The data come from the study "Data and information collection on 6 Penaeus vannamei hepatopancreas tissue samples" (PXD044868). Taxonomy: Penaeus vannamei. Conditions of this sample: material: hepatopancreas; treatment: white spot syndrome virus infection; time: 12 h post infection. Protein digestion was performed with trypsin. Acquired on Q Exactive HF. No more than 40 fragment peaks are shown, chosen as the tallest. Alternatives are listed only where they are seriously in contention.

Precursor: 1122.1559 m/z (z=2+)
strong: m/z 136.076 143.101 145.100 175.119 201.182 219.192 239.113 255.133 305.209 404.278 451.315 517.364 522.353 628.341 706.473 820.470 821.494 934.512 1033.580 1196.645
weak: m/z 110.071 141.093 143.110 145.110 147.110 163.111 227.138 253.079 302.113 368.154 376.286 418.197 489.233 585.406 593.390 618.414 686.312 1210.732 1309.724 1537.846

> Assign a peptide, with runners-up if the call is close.
[+304.2054]-VITSDNVYILDLAAK[+304.2054] (secure)

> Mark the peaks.
immonium Y 136.08, cleaved tag 305.21, a1 376.29, b1 404.28, y1 451.32, b2 517.36, y2 522.35, y3 593.39, b3 618.41, y4 706.47, b5 820.47, y5 821.49, b6 934.51, b7 1033.58, b8 1196.65, y8 1210.73, b9 1309.72, b11 1537.85

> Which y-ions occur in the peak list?
y1, y2, y3, y4, y5 and y8.

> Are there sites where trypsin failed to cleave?
Missed cleavages: none.

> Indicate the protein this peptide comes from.
ATP citrate synthase (C7M84_016871, A0A3R7PAD7), residues 113 to 127.